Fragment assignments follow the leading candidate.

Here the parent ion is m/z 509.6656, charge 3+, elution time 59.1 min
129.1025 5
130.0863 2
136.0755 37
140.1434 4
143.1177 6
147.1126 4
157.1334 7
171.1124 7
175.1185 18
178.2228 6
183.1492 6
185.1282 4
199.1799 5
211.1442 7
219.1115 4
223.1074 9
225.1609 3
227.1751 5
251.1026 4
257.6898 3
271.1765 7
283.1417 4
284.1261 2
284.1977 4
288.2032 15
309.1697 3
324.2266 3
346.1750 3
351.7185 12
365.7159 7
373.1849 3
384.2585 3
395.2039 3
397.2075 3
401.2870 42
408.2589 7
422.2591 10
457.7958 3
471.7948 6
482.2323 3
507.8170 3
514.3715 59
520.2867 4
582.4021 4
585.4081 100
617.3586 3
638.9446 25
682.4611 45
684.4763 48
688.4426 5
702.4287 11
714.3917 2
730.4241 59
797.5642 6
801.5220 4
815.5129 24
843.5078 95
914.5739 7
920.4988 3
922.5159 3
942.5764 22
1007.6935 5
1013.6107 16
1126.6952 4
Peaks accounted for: 585.4081 is y5, 843.5078 is b7, 730.4241 is b6, 514.3715 is y4, 684.4763 is y6, 682.4611 is y12(2+), 401.2870 is y3, 136.0755 is imm(Y), 638.9446 is y11(2+), 815.5129 is a7, 942.5764 is b8, 175.1185 is y1, 1013.6107 is b9, 288.2032 is y2, 702.4287 is a6, 422.2591 is b7(2+), 223.1074 is a2, 211.1442 is internal-PL, 365.7159 is b6(2+), 271.1765 is y2-NH3, 171.1124 is internal-VA, 157.1334 is internal-AL-CO, 183.1492 is internal-PL-CO, 143.1177 is internal-VA-CO, 471.7948 is b8(2+), 797.5642 is y7, 199.1799 is internal-LI-CO, 1007.6935 is y9, 227.1751 is internal-LI, 520.2867 is b4, 185.1282 is internal-AL, 1126.6952 is b10, 284.1977 is internal-IVA, 582.4021 is y10(2+), 251.1026 is b2, 346.1750 is b3-H2O, 324.2266 is internal-PLI, 257.6898 is y4(2+), 384.2585 is y3-NH3
Ranked matches: {"YSIRPLIVALILR": "99%"}
PTMs: none | Molecular formula: C73H127N19O16 | Error: +2.7 ppm | Cleavages seen: 11 of 12 | Protein's organism: Homo sapiens | Neutral mass: 1525.975 Da | Order not fixed by the main ion series: P5-L6

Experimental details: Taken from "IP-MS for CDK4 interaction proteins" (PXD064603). Organism of origin: Homo sapiens. The protease used was trypsin. Instrument: Orbitrap Fusion Lumos (fragmentation by HCD).